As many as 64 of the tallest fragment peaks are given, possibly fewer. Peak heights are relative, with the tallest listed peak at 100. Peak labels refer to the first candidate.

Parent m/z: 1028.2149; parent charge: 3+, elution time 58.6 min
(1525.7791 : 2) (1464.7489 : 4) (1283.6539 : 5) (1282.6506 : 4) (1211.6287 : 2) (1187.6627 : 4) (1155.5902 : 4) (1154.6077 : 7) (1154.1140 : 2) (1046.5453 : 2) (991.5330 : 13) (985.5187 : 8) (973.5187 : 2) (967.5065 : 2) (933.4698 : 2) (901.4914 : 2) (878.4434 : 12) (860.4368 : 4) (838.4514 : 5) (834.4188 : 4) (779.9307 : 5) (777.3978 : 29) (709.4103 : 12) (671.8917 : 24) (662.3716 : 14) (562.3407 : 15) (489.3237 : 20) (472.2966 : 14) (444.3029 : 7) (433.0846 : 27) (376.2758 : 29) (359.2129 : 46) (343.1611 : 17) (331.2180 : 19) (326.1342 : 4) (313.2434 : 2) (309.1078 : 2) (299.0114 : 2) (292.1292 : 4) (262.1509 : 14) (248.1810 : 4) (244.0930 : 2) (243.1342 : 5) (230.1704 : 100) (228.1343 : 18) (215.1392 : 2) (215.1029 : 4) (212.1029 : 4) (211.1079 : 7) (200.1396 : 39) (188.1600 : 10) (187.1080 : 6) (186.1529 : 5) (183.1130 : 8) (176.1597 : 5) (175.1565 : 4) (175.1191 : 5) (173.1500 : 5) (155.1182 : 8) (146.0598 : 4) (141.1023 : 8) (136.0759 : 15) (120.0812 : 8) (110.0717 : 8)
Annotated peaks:
ion	m/z
y(1)+ +K(+229.16)	376.2758
y(3)+ +GE	562.3407
y(4)+ +F	709.4103
y(5)+ +E	838.4514
y(6)+ +F	985.5187
y(7)++ +K(+229.16)	671.8917
y(9)++ +TD	779.9307
y(13)++	1046.5453
b(1)+ +(+229.16)-E	359.2129
b(2)+ +L	472.2966
b(3)+ +W(+3.99)	662.3716
b(4)+ +D	777.3978
b(5)+ +T	878.4434
b(6)+ +L	991.5330
b(8)+ +YQ	1282.6506
y(6)-H2O+	967.5065
b(5)-H2O+	860.4368
b(6)-H2O+	973.5187
a(1)+	331.2180
a(2)+	444.3029
internal TL	215.1392
internal LE	243.1342
internal YQ	292.1292
immonium F	120.0812
immonium Y	136.0759
tag ion	230.1704
b(8)+ M+1	1283.6539
Putative peptide: (+229.16)-ELW(+3.99)DTLYQLETDK(+229.16)FEFGEK(+229.16) 90%
Theoretical neutral mass: 3081.6155 Da
Matched intensity: 59%
Bond coverage: 14 of 18
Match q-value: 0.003
Order not fixed by the main ion series: Y7-Q8, L9-E10, T11-D12, G17-E18

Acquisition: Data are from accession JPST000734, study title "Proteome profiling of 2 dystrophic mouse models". Organism of origin: Mus musculus. The sample: strain: C57BL/6 background; material: tibialis anterior muscle; health: mixed: healthy and Duchenne muscular dystrophy models; time: 80 weeks of age; multiplexed genotypes: wild type, mdx, mdx52 (3 mice each); fraction: IEF fraction 32. The protease used was trypsin. Recorded with HCD fragmentation (instrument: Q Exactive).